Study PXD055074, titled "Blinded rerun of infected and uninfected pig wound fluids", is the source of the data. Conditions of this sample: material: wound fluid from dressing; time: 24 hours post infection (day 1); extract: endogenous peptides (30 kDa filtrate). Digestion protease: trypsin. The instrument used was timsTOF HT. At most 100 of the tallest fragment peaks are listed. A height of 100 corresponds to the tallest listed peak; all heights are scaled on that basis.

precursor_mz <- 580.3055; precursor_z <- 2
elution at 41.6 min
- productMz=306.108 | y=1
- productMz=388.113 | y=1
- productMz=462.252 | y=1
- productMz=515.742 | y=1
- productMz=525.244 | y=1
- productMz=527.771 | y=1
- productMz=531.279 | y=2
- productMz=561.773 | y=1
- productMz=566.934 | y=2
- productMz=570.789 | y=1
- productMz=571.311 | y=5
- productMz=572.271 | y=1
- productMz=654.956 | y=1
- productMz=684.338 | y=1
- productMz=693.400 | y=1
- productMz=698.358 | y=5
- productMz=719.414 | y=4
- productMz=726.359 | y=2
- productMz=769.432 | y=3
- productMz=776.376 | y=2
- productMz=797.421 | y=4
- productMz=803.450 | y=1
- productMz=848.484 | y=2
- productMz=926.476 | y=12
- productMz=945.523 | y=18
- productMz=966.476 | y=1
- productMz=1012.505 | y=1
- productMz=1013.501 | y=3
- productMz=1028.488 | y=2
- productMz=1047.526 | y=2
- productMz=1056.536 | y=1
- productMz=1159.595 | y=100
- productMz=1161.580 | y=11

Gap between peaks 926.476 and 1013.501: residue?
The gap equals 87.025 and corresponds to serine (S), which has a residue mass of 87.032.

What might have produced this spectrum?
{"INREGGAVESK": 0.99}

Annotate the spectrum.
462.252 → y4+
776.376 → y8+
698.358 → b7+
797.421 → b8+
926.476 → b9+
1013.501 → b10+
769.432 → a8+
571.311 → precursor-H2O++

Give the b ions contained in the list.
b7, b8, b9 and b10.

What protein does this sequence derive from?
Fibrinogen alpha chain (A0A8D1JIP8), residues 644 to 654 (not unique: other genes encoding it, 15).

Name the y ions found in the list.
y4 and y8.

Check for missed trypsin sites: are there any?
1 found, after R3.